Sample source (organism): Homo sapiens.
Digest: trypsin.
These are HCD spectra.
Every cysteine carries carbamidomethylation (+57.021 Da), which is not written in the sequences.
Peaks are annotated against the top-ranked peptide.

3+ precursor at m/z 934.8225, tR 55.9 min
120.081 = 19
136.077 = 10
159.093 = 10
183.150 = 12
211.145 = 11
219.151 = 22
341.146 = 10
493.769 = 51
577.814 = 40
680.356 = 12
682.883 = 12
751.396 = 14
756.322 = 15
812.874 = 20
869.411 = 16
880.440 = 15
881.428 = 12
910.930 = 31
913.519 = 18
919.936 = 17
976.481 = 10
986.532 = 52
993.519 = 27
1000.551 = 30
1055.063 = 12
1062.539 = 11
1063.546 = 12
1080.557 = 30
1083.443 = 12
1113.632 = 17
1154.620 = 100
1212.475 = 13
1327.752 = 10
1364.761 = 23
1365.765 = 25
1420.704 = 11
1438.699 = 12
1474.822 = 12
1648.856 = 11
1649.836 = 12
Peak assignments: 986.532 = y10+ | 493.769 = y10++ | 1154.620 = y12+ | 577.814 = y12++ | 1364.761 = y14+ | 682.883 = y14++ | 680.356 = b6+ | 751.396 = b7+ | 880.440 = b8+ | 993.519 = b9+ | 1080.557 = b10+ | 1438.699 = b14+ | 1648.856 = b16+ | 1062.539 = b10-H2O+ | 1420.704 = b14-H2O+ | 183.150 = internal-PL-CO | 211.145 = internal-PL | 1063.546 = b10-H2O+ iso1 | 1365.765 = y14+ iso1
Call: LQAHMVAEISPSSSPLPAPGSLTSTPAR (90%)
Theoretical neutral mass: 2801.4382 Da; Mass error: +2.7 ppm; Bonds covered: 8 of 27; Protein: SH3 and cysteine-rich domain-containing protein (STAC, Q99469); Location: 71-98; Protein's organism: Homo sapiens; Neutral mass: 2801.446 Da; Residues the ladder does not order: L1-V6, P11-S14, P15-L16, P17-A18, P19-R28